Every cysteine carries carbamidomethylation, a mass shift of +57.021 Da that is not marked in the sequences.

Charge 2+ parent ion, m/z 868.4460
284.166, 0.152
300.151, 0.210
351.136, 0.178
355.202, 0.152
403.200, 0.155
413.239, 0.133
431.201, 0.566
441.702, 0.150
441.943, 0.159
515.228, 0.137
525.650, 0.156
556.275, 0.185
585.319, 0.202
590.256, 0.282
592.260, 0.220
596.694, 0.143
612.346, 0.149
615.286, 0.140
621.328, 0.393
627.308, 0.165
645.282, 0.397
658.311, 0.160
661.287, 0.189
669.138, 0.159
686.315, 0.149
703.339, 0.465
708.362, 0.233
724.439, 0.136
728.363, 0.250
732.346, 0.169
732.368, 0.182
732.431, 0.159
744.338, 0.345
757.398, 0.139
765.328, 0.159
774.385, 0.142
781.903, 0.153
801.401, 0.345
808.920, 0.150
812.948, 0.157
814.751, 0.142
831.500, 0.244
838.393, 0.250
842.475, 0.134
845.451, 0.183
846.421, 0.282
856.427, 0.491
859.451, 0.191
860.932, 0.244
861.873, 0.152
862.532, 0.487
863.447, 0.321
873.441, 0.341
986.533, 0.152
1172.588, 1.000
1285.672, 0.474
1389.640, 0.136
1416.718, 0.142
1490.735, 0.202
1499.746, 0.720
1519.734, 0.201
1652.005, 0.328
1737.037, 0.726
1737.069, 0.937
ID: VINDNFGIIEGLMTTV
P(correct): 99%
Modified residues: none | Calculated mass: 1734.8862 Da | Error: -5.1 ppm | Source protein: Glyceraldehyde-3-phosphate dehydrogenase A (gapA, P0A9B4)
Peak identities:
284.166, 0.152 unassigned
300.151, 0.210 unassigned
351.136, 0.178 unassigned
355.202, 0.152 unassigned
403.200, 0.155 int. GLMT
413.239, 0.133 int. GIIE
431.201, 0.566 unassigned
441.702, 0.150 unassigned
441.943, 0.159 unassigned
515.228, 0.137 unassigned
525.650, 0.156 unassigned
556.275, 0.185 b5
585.319, 0.202 unassigned
590.256, 0.282 unassigned
592.260, 0.220 unassigned
596.694, 0.143 unassigned
612.346, 0.149 unassigned
615.286, 0.140 unassigned
621.328, 0.393 y6
627.308, 0.165 unassigned
645.282, 0.397 unassigned
658.311, 0.160 unassigned
661.287, 0.189 unassigned
669.138, 0.159 unassigned
686.315, 0.149 b6-17
703.339, 0.465 b6
708.362, 0.233 unassigned
724.439, 0.136 unassigned
728.363, 0.250 unassigned
732.346, 0.169 unassigned
732.368, 0.182 y7-18
732.431, 0.159 unassigned
744.338, 0.345 unassigned
757.398, 0.139 unassigned
765.328, 0.159 unassigned
774.385, 0.142 unassigned
781.903, 0.153 unassigned
801.401, 0.345 unassigned
808.920, 0.150 unassigned
812.948, 0.157 unassigned
814.751, 0.142 unassigned
831.500, 0.244 unassigned
838.393, 0.250 unassigned
842.475, 0.134 unassigned
845.451, 0.183 y8-18
846.421, 0.282 unassigned
856.427, 0.491 b8-17
859.451, 0.191 precursor-18^2
860.932, 0.244 unassigned
861.873, 0.152 unassigned
862.532, 0.487 unassigned
863.447, 0.321 y8
873.441, 0.341 b8
986.533, 0.152 b9
1172.588, 1.000 b11
1285.672, 0.474 b12
1389.640, 0.136 unassigned
1416.718, 0.142 b13
1490.735, 0.202 unassigned
1499.746, 0.720 b14-18
1519.734, 0.201 unassigned
1652.005, 0.328 unassigned
1737.037, 0.726 unassigned
1737.069, 0.937 unassigned

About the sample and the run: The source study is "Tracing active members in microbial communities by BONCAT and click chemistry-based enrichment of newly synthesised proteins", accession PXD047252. Organisms in this study: Saccharomyces cerevisiae and Escherichia coli str. K-12 substr. W3110. Ball-mill lysis, acetone or methanol/chloroform protein extraction, click-chemistry biotin tagging, enrichment on amino acid-blocked streptavidin beads with DTT elution, FASP tryptic digestion; nanoLC timsTOF Pro in PASEF mode. Sample conditions: extract: newly synthesised protein eluate (amino acid-blocked streptavidin beads). Digestion enzyme: trypsin. The instrument used was Bruker Daltonics timsTOF series.